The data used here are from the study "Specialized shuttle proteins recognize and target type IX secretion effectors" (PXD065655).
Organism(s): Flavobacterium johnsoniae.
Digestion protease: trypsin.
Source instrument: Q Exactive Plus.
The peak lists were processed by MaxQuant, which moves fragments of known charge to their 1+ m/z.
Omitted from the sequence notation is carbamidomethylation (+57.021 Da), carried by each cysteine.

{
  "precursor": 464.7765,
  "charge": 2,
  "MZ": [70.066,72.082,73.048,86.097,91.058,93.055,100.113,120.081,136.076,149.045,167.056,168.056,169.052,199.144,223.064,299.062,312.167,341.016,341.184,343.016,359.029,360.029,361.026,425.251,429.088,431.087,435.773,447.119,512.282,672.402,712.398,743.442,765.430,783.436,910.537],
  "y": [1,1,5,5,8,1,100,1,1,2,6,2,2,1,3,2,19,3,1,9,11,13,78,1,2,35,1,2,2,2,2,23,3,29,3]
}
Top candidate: KSIQIDPK (prob. 30%)
Measured neutral mass: 927.538 Da
What each peak is: y7-NH3 = 783.436; imm. L/I = 86.097; imm. P = 70.066; y3-H2O = 341.184